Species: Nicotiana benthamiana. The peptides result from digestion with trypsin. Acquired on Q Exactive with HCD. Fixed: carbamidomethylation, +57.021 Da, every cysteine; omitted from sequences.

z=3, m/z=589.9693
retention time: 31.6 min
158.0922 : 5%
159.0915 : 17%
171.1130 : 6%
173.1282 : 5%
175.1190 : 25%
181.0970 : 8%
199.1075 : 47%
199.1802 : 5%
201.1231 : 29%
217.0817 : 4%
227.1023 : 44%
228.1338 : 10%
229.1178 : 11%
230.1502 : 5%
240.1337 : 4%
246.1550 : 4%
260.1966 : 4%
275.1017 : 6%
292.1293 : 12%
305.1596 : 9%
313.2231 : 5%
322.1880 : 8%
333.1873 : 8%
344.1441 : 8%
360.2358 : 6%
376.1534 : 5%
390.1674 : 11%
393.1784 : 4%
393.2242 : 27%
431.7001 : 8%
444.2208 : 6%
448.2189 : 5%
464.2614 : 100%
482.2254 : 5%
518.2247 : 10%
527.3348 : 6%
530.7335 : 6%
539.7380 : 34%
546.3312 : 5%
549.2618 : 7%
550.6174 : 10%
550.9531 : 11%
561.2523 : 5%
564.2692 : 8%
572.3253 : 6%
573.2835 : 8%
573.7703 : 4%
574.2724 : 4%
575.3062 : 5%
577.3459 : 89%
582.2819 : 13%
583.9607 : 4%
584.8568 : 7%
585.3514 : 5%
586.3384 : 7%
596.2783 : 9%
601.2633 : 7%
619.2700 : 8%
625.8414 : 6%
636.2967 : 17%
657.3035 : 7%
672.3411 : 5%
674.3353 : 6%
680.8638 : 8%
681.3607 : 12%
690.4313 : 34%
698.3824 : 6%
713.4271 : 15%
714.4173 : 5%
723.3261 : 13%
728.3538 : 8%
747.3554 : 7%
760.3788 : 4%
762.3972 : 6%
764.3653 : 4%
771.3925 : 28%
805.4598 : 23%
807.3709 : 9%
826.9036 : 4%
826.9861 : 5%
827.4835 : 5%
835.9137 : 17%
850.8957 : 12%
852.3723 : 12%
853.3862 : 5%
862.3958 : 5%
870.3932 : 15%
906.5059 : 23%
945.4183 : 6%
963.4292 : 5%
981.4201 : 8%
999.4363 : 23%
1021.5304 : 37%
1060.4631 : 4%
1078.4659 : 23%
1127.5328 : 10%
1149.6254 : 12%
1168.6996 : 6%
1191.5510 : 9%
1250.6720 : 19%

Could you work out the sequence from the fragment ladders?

The precursor is at m/z 589.9693, its charge is 3+, and its neutral mass is 1766.886 Da.

From the C-terminus, the y series, with water plus one proton (19.018) as its origin:
y1 175.1190: +156.1012 = R
y2 322.1880: +147.0690 = F
y3 393.2242: +71.0362 = A
y4 464.2614: +71.0372 = A
y5 577.3459: +113.0845 = L/I
y6 690.4313: +113.0854 = L/I
y7 805.4598: +115.0285 = D
y8 906.5059: +101.0461 = T
y9 1021.5304: +115.0245 = D
y10 1149.6254: +128.0950 = K
y11 1250.6720: +101.0466 = T
The whole peptide (MH+) lies 517.22 above the last y ion, matching a gap (residues unknown)

b series, read from the N-terminus, starting from a proton (1.007):
b2 227.1023: +226.0950 = possibly E + P (order not shown)
b3 390.1674: +163.0651 = Y
b4 518.2247: +128.0573 = Q
b5 619.2700: +101.0453 = T
b7 862.3958: +243.1258 = possibly D + K, or R + S (order not shown)
b8 963.4292: +101.0334 = T
b9 1078.4659: +115.0367 = D
b10 1191.5510: +113.0851 = L/I

Combined: (226.0950 Da)YQTKDTDLLAAFR. These steps give only the mass of each gap. Mass does not tell L from I, so L stands for either.

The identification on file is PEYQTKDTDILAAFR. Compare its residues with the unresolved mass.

Gap 226.0950 -> PE (226.095)
Whole peptide: calculated 1766.884 Da, measured 1766.886.

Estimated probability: 99%
Identified fragments: 464.2614 -> y4, 577.3459 -> y5, 199.1075 -> a2, 227.1023 -> b2, 1021.5304 -> y9, 690.4313 -> y6, 539.7380 -> b9^2, 201.1231 -> int(DI-CO), 771.3925 -> y13^2, 393.2242 -> y3, 175.1190 -> y1, 1078.4659 -> b9, 805.4598 -> y7, 906.5059 -> y8, 1250.6720 -> y11, 835.9137 -> y14^2, 681.3607 -> y12-NH3^2, 292.1293 -> int(YQ), 1149.6254 -> y10, 229.1178 -> int(DI), 390.1674 -> b3, 518.2247 -> b4, 596.2783 -> b10^2, 305.1596 -> y2-NH3, 1191.5510 -> b10, 619.2700 -> b5, 680.8638 -> y12-H2O^2, 431.7001 -> b7^2, 322.1880 -> y2, 601.2633 -> b5-H2O, 762.3972 -> y13-H2O^2, 945.4183 -> b8-H2O, 530.7335 -> b9-H2O^2, 625.8414 -> y11^2, 230.1502 -> int(TK), 963.4292 -> b8, 862.3958 -> b7, 482.2254 -> b8^2, 158.0922 -> y1-NH3, 583.9607 -> parent-H2O^3, 1060.4631 -> b9-H2O, 217.0817 -> int(DT), 393.1784 -> int(YQT)